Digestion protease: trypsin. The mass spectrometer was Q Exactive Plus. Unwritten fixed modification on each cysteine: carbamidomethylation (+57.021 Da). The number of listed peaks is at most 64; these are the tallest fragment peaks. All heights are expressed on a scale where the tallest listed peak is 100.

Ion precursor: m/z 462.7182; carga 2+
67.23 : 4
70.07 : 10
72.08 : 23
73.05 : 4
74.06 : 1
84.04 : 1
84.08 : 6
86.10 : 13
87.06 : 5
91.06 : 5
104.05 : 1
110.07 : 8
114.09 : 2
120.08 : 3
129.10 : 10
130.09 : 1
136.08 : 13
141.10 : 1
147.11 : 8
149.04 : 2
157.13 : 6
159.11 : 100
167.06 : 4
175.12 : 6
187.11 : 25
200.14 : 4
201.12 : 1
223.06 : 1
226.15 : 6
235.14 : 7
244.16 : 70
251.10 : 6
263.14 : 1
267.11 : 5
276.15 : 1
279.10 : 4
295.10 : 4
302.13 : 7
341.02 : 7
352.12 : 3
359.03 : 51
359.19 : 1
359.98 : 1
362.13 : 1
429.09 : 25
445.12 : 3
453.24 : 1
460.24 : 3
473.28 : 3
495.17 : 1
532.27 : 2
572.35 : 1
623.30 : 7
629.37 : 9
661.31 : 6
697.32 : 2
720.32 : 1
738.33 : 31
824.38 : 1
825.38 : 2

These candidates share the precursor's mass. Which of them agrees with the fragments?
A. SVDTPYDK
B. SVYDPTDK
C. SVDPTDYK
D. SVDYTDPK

Option D, SVDYTDPK. The number of matched b and y ions is 5 for A, 4 for B, 5 for C and 8 for D.

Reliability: 99%
What each peak is:
imm P 70.07
imm V 72.08
imm T 74.06
imm K-NH3 84.08
y1-H2O 129.10
y1-NH3 130.09
imm Y 136.08
y1 147.11
a2 159.11
b2 187.11
y2-H2O 226.15
y2 244.16
int DY-CO 251.10
int DY 279.10
b3 302.13
y3 359.19
y4 460.24
int DYTD 495.17
y5 623.30
y6-H2O 720.32
y6 738.33